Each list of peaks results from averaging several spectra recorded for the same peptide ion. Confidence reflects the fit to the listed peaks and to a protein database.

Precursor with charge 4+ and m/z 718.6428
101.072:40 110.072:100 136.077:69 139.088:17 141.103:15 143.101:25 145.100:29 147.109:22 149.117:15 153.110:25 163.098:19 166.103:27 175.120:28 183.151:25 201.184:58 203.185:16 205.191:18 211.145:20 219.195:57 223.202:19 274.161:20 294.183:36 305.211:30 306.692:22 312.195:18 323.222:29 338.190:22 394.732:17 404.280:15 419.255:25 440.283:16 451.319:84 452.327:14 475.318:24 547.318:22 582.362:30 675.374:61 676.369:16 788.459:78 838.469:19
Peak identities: Imm-Q (101.072), Imm-Y (136.077), internal PLT-H2O (294.183), tag ion (305.211), internal PLT (312.195), b1 (419.255), y1 (451.319), y1 isotope (452.327), b2 (547.318), y2 (582.362), b3 (675.374), b3 isotope (676.369), b4 (788.459), y5 (838.469)
Peptide candidates: {"(itraq8)-NQQLPLTVSYVGQTAEGAQMK(itraq8)": 0.90}
Mods: an iTRAQ 8-plex tag on the N-terminus and an iTRAQ 8-plex tag on K21; Formula: C111[13C]14H207N33[15N]2O39S; Theoretical neutral mass: 2870.5422 Da; Intensity explained: 44%; Bond coverage: 7 of 20; Protein match: Chain length determinant protein (wzzB, P76372)

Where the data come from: The biological material was derived from Escherichia coli. These are HCD spectra.